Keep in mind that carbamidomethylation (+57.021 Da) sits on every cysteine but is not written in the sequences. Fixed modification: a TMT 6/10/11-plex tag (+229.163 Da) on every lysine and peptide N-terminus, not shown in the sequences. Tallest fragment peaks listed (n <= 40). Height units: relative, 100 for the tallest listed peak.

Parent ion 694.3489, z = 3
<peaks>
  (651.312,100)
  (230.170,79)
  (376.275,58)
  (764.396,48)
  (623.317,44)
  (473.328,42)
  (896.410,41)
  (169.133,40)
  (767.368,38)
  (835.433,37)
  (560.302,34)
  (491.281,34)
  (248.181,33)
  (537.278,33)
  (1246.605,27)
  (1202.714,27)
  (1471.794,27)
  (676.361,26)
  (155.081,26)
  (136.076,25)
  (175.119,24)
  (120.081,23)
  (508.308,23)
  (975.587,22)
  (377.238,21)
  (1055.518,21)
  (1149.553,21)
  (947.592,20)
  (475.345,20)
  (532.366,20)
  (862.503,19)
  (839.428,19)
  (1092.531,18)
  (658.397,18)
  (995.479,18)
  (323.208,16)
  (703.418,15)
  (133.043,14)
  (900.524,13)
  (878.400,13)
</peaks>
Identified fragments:
- 120.081: immonium F
- 133.043: immonium C(cam)
- 155.081: int. PG
- 175.119: y1
- 230.170: whole tag
- 377.238: b1
- 491.281: b2
- 537.278: y5
- 623.317: a3
- 651.312: b3
- 764.396: b4
- 767.368: y7
- 835.433: b5
- 878.400: y8-H2O
- 896.410: y8
- 995.479: y9
- 1092.531: y10
- 1149.553: y11
- 1246.605: y12
Sequences that fit:
1) FNCLAPGPVETEGAFSR [99%]
Chemical formula: C89[13C]4H142N23[15N]O28S | Mass error: -0.1 ppm | Intensity explained: 55% | Bonds covered: 12 of 16 | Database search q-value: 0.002 | Measured neutral mass: 2080.025 Da

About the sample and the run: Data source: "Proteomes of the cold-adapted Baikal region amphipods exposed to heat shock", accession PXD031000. Sample conditions: organism: Eulimnogammarus cyaneus; material: whole body; mixed conditions: heat shock (24.6 °C, 24 h), control 6 °C before and after exposition, pooled reference. Enzymatic digestion was performed using trypsin. Spectra were acquired on Q Exactive. The software merged each recognised isotope cluster into one peak at charge 1.